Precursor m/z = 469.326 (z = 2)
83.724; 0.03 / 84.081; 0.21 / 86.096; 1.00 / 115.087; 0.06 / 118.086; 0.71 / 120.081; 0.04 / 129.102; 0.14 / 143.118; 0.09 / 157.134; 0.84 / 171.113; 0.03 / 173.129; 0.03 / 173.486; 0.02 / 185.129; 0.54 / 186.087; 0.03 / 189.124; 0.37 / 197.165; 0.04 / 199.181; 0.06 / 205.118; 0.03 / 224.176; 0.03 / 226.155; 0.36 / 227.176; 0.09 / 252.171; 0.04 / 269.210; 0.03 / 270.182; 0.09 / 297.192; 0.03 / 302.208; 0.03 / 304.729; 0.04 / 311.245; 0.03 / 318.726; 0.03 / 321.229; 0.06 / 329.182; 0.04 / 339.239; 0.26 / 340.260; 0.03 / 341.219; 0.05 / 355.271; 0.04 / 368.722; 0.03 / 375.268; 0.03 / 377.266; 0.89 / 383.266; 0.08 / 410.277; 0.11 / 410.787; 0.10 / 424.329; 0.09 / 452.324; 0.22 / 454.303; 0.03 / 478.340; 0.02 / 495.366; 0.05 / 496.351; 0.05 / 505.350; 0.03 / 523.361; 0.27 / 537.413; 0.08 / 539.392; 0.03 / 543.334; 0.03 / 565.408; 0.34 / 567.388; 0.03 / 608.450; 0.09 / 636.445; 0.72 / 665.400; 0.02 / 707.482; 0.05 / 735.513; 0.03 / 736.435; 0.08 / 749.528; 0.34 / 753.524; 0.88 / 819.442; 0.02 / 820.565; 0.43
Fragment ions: y1 +V 118.086; y2 +A 189.124; y3 +L 302.208; y7 753.524; y7++ 377.266; b2 +AL 185.129; b4 +PK 410.277; b5 +I 523.361; b6 +I 636.445; b6++ 318.726; b7 +L 749.528; b7++ 375.268; b8 +A 820.565; b8++ 410.787; y2-H2O 171.113; b5-H2O 505.350; a2 157.134; a5 495.366; a6 608.450; internal II-CO 199.181; internal PK 226.155; internal II 227.176; internal LPK 339.239; internal IIL 340.260; internal KII 355.271; internal LPKI 452.324; internal PKIIL 565.408; imm. K-NH3 84.081; imm. L/I 86.096
Interpretation: ALPKIILAV
Match probability: 99%
Modifications: none
Calculated monoisotopic mass: 936.6372 Da
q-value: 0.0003
Protein's organism: Homo sapiens
Order not shown by the fragments: A1-L2, P3-K4

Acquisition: The sample was sourced from Homo sapiens. The sample: run type: fraction series; strain: SK-N-MC expressing HLA-A*02:01; material: cells; health: Ewing sarcoma; treatment: interferon gamma; dose: 100 IU/mL; time: 24 h; extract: HLA class I peptides (bb7.2 immunoprecipitation); fraction: 2. Proteolytic digestion was not part of the sample preparation. Fragmentation: HCD; instrument: Orbitrap Fusion.